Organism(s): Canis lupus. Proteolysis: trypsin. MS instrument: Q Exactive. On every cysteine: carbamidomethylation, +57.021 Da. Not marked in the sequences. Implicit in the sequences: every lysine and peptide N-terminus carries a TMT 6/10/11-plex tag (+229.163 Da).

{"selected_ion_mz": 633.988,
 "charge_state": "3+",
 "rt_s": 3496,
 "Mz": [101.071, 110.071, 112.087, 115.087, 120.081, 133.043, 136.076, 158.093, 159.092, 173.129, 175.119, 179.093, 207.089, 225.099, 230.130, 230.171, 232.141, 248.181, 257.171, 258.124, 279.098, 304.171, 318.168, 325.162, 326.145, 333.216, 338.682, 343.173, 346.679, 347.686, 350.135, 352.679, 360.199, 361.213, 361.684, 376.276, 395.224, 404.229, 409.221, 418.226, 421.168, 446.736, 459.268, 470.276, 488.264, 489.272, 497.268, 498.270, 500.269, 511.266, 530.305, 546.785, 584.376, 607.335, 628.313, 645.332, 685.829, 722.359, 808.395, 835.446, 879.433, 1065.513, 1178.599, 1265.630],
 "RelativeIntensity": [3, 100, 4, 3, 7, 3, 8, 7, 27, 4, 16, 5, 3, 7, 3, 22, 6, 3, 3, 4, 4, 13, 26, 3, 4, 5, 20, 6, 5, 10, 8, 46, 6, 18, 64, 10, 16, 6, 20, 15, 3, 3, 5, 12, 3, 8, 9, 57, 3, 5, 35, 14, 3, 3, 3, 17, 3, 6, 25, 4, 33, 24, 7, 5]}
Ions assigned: 175.119 [y1] | 232.141 [y2] | 360.199 [y3] | 459.268 [y4] | 530.305 [y5] | 645.332 [y6] | 808.395 [y7] | 879.433 [y8] | 1065.513 [y9] | 1178.599 [y10] | 1265.630 [y11] | 361.213 [b1] | 498.270 [b2] | 318.168 [b3²⁺] | 722.359 [b4] | 361.684 [b4²⁺] | 835.446 [b5] | 418.226 [b5²⁺] | 511.266 [b6²⁺] | 546.785 [b7²⁺] | 628.313 [b8²⁺] | 685.829 [b9²⁺] | 158.093 [y1-NH3] | 343.173 [y3-NH3] | 352.679 [b4-H2O²⁺] | 409.221 [b5-H2O²⁺] | 333.216 [a1] | 470.276 [a2] | 607.335 [a3] | 207.089 [internal-HS-H2O] | 225.099 [internal-HS] | 230.130 [internal-WA-CO] | 258.124 [internal-WA] | 279.098 [internal-YD] | 350.135 [internal-AYD] | 101.071 [Q immonium] | 110.071 [H immonium] | 112.087 [R-NH3 immonium] | 136.076 [Y immonium] | 159.092 [W immonium] | 230.171 [tag ion]
Proposed peptide: MHHSLWAYDAVQGR (99%)
Mods: only the fixed ones
Molecular formula: C82[13C]4H127N24[15N]O22S
Share of listed intensity explained: 82%
Source protein: Protein AMBP (AMBP, A0A8I3RV60)
Residues: 298-311
Organism: Canis lupus
Measured neutral mass: 1898.942 Da